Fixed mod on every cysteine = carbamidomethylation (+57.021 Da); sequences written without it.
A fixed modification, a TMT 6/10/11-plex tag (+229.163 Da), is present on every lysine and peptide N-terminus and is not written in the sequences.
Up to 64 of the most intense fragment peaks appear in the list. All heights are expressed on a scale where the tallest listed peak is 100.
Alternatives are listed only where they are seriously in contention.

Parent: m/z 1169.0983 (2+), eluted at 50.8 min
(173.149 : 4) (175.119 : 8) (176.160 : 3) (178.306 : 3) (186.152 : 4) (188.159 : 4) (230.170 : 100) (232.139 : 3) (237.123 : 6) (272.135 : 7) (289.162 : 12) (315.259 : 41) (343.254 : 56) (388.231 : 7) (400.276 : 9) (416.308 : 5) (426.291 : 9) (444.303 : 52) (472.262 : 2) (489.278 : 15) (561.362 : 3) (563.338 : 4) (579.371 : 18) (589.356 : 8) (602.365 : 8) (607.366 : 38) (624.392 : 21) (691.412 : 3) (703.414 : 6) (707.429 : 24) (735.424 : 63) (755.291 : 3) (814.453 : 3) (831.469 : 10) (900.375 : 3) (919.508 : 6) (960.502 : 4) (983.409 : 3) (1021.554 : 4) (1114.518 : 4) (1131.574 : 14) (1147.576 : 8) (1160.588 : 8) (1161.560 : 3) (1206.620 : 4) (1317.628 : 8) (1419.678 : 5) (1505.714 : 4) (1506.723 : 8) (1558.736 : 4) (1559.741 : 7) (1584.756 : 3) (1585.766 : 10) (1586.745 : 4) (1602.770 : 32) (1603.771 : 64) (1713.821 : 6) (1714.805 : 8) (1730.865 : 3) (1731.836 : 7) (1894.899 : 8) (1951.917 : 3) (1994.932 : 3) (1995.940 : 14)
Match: ITYQPSTGEGNEQTITVGGR (prob. 0.99)
PTMs: only the fixed ones
Formula: C96[13C]4H162N27[15N]O36
Calculated monoisotopic mass: 2336.1811 Da
Mass error: +0.4 ppm
Backbone bonds with an ion: 17 of 19
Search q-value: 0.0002
Source protein: Collagen alpha-1(XII) chain (Col12a1, Q60847)
Organism: Mus musculus
Observed mass: 2336.182 Da
Peak identities:
175.119 y_1
232.139 y_2
289.162 y_3
388.231 y_4
489.278 y_5
602.365 y_6
703.414 y_7
831.469 y_8
960.502 y_9
1131.574 y_11
1317.628 y_13
1505.714 y_15
1602.770 y_16
1994.932 y_19
343.254 b_1
444.303 b_2
607.366 b_3
735.424 b_4
919.508 b_6
1206.620 b_9
1506.723 b_12
272.135 y_3-17
1584.756 y_16-18
1713.821 y_17-17
426.291 b_2-18
589.356 b_3-18
315.259 a_1
416.308 a_2
579.371 a_3
707.429 a_4
1160.588 precursor-17^2+
230.170 intact tag

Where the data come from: The study covers Homo sapiens and Mus musculus. Recorded for this sample: method: TMT isobaric labelling, high pH reversed-phase fractionation, nanoLC-MS/MS DDA; fraction: fraction 10. The enzyme used for digestion was trypsin. Fragmentation by HCD.